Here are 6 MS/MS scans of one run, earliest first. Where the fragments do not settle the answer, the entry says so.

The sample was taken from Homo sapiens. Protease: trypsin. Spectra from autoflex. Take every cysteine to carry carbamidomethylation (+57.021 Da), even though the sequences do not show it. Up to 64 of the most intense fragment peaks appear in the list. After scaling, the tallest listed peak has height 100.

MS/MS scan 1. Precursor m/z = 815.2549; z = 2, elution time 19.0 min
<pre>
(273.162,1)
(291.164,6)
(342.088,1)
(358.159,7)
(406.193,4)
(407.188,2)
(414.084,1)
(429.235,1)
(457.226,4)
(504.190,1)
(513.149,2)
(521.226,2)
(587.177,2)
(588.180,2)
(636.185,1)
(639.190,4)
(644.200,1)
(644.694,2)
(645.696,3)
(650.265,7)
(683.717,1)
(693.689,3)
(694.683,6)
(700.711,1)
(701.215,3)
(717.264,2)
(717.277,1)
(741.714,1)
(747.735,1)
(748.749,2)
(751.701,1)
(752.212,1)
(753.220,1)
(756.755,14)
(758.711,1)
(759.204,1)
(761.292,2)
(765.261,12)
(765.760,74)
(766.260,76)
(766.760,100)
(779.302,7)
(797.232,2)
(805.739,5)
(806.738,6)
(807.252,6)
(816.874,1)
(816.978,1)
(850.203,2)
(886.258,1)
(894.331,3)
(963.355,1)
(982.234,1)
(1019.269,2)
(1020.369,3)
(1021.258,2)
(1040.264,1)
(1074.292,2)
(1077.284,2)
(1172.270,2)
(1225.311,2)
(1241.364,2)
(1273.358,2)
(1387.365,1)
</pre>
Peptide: no peptide assigned

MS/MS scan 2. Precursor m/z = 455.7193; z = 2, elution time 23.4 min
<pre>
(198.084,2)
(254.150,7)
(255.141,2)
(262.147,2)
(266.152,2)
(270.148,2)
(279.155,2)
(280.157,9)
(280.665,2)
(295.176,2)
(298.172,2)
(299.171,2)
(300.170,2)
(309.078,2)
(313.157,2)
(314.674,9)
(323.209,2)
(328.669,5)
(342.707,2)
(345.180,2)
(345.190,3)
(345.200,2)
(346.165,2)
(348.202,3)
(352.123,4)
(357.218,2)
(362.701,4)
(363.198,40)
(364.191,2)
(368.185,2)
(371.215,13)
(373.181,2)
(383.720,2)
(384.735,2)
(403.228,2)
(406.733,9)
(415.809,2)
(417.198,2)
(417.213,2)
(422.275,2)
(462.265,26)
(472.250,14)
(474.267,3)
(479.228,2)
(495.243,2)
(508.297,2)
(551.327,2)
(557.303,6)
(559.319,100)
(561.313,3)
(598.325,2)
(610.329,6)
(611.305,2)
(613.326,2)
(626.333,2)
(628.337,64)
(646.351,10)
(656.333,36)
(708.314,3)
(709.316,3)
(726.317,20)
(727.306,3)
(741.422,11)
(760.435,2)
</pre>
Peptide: ALS(+79.97)PVTSR (prob. 95%)
Modifications: phosphorylation on S3 | Monoisotopic mass: 909.4321 Da | Mass error: -8.8 ppm | Share of listed intensity explained: 65% | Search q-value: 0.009 | Source protein: E1A-binding protein p400 (EP400, Q96L91) | Position in protein: 734-741
Matched peaks:
<pre>
(198.084,2) ?
(254.150,7) b3-H3PO4
(255.141,2) ?
(262.147,2) y2
(266.152,2) ?
(270.148,2) ?
(279.155,2) ?
(280.157,9) ?
(280.665,2) ?
(295.176,2) ?
(298.172,2) ?
(299.171,2) ?
(300.170,2) ?
(309.078,2) ?
(313.157,2) ?
(314.674,9) y6-H3PO4^2
(323.209,2) ?
(328.669,5) ?
(342.707,2) ?
(345.180,2) ?
(345.190,3) y3-H2O
(345.200,2) ?
(346.165,2) y3-NH3
(348.202,3) ?
(352.123,4) b3
(357.218,2) ?
(362.701,4) ?
(363.198,40) y3
(364.191,2) ?
(368.185,2) ?
(371.215,13) y7-H3PO4^2
(373.181,2) ?
(383.720,2) ?
(384.735,2) ?
(403.228,2) ?
(406.733,9) p-H3PO4^2
(415.809,2) ?
(417.198,2) ?
(417.213,2) ?
(422.275,2) ?
(462.265,26) y4
(472.250,14) ?
(474.267,3) ?
(479.228,2) ?
(495.243,2) ?
(508.297,2) ?
(551.327,2) ?
(557.303,6) ?
(559.319,100) y5
(561.313,3) ?
(598.325,2) ?
(610.329,6) ?
(611.305,2) ?
(613.326,2) ?
(626.333,2) ?
(628.337,64) y6-H3PO4
(646.351,10) ?
(656.333,36) ?
(708.314,3) y6-H2O
(709.316,3) ?
(726.317,20) y6
(727.306,3) ?
(741.422,11) y7-H3PO4
(760.435,2) ?
</pre>

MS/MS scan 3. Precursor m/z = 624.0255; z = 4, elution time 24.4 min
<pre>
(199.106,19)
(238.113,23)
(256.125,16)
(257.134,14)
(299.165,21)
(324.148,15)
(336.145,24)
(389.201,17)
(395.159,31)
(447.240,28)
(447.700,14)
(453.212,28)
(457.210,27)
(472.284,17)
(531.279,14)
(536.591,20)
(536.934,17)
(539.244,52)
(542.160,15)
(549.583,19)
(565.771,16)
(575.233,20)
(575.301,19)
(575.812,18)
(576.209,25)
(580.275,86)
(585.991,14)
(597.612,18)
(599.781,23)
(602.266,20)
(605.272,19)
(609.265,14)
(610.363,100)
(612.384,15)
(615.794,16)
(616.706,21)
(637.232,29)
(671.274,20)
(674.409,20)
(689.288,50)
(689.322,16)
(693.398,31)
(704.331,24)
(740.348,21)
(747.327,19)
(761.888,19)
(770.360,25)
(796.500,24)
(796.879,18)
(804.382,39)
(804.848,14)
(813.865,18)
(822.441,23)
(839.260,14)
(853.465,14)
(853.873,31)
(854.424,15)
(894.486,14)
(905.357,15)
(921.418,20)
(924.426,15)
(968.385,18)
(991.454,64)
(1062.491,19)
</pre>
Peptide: HFSTESVPDEEGRQS(+79.97)PAMRPR (prob. 70%)
Matched peaks:
<pre>
(199.106,19) ?
(238.113,23) ?
(256.125,16) ?
(257.134,14) ?
(299.165,21) ?
(324.148,15) ?
(336.145,24) b6-H2O^2
(389.201,17) ?
(395.159,31) ?
(447.240,28) ?
(447.700,14) y7^2
(453.212,28) ?
(457.210,27) ?
(472.284,17) ?
(531.279,14) ?
(536.591,20) ?
(536.934,17) ?
(539.244,52) ?
(542.160,15) ?
(549.583,19) ?
(565.771,16) ?
(575.233,20) ?
(575.301,19) ?
(575.812,18) ?
(576.209,25) ?
(580.275,86) ?
(585.991,14) ?
(597.612,18) ?
(599.781,23) ?
(602.266,20) b5
(605.272,19) ?
(609.265,14) ?
(610.363,100) ?
(612.384,15) ?
(615.794,16) ?
(616.706,21) ?
(637.232,29) ?
(671.274,20) b6-H2O
(674.409,20) ?
(689.288,50) b6
(689.322,16) ?
(693.398,31) ?
(704.331,24) ?
(740.348,21) ?
(747.327,19) y12^2
(761.888,19) ?
(770.360,25) b7-H2O
(796.500,24) ?
(796.879,18) ?
(804.382,39) y14-H3PO4^2
(804.848,14) y13^2
(813.865,18) ?
(822.441,23) ?
(839.260,14) ?
(853.465,14) ?
(853.873,31) ?
(854.424,15) ?
(894.486,14) ?
(905.357,15) ?
(921.418,20) ?
(924.426,15) ?
(968.385,18) ?
(991.454,64) ?
(1062.491,19) b19-H3PO4^2
</pre>

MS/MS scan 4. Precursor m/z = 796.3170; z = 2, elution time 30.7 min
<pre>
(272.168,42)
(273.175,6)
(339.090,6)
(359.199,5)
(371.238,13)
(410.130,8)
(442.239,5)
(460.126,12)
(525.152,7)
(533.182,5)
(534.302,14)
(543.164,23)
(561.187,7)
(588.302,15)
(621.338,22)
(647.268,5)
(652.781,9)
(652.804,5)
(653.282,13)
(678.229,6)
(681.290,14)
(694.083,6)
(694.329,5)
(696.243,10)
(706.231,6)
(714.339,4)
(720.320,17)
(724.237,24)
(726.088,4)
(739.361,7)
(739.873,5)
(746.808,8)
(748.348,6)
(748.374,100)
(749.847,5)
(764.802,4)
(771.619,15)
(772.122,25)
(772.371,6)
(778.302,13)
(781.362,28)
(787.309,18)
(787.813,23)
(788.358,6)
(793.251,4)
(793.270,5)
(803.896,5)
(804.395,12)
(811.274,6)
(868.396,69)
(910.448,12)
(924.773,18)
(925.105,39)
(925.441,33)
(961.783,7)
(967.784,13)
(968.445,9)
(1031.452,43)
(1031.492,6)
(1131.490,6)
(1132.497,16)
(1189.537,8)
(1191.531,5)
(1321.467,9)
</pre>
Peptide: no confident match

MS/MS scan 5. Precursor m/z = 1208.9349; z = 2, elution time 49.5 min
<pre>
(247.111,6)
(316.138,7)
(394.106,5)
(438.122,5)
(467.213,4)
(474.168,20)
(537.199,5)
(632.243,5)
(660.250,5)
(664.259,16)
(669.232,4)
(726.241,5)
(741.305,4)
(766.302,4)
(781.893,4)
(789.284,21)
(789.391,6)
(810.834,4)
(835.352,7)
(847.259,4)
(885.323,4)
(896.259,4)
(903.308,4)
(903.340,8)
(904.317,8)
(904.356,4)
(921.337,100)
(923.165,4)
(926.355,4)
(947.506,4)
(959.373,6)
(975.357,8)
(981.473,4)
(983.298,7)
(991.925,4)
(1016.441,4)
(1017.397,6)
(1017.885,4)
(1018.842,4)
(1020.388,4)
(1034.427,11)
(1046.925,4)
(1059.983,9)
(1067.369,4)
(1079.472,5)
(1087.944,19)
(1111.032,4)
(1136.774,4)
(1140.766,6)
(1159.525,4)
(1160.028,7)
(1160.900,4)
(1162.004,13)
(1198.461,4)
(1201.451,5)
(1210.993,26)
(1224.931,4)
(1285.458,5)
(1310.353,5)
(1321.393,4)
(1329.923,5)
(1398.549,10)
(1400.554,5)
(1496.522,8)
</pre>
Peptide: EAS(+79.97)PESEDEEEALPCTDWEN (prob. 45%) / EASPES(+79.97)EDEEEALPCTDWEN (prob. 10%)
Matched peaks for the first candidate:
<pre>
(247.111,6) ?
(316.138,7) ?
(394.106,5) ?
(438.122,5) ?
(467.213,4) ?
(474.168,20) internal-PCTD
(537.199,5) ?
(632.243,5) ?
(660.250,5) internal-PCTDW
(664.259,16) y5
(669.232,4) ?
(726.241,5) ?
(741.305,4) ?
(766.302,4) ?
(781.893,4) ?
(789.284,21) internal-PCTDWE
(789.391,6) ?
(810.834,4) ?
(835.352,7) ?
(847.259,4) ?
(885.323,4) ?
(896.259,4) ?
(903.308,4) ?
(903.340,8) y7-H2O
(904.317,8) y7-NH3
(904.356,4) ?
(921.337,100) y7
(923.165,4) ?
(926.355,4) ?
(947.506,4) ?
(959.373,6) ?
(975.357,8) ?
(981.473,4) ?
(983.298,7) ?
(991.925,4) ?
(1016.441,4) ?
(1017.397,6) y8-NH3
(1017.885,4) ?
(1018.842,4) ?
(1020.388,4) ?
(1034.427,11) y8
(1046.925,4) ?
(1059.983,9) ?
(1067.369,4) ?
(1079.472,5) ?
(1087.944,19) ?
(1111.032,4) ?
(1136.774,4) ?
(1140.766,6) ?
(1159.525,4) ?
(1160.028,7) ?
(1160.900,4) ?
(1162.004,13) ?
(1198.461,4) ?
(1201.451,5) ?
(1210.993,26) ?
(1224.931,4) ?
(1285.458,5) b12-H3PO4
(1310.353,5) ?
(1321.393,4) ?
(1329.923,5) ?
(1398.549,10) b13-H3PO4
(1400.554,5) ?
(1496.522,8) b13
</pre>

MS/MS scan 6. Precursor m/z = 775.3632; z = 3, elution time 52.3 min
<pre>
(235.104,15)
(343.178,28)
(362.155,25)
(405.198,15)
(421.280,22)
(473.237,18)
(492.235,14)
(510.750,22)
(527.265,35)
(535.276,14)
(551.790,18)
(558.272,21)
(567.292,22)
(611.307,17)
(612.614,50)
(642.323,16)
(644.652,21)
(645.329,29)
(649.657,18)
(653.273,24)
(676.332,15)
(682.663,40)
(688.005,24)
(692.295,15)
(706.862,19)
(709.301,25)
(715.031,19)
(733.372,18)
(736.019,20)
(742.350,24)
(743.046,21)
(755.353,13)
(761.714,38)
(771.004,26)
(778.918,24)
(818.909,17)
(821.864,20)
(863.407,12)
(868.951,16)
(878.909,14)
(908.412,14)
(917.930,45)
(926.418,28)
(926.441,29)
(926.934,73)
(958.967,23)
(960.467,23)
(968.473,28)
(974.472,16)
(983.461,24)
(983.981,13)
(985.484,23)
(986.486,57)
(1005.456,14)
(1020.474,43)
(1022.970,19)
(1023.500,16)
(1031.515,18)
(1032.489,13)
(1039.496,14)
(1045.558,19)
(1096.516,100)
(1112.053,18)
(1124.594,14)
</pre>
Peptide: unassigned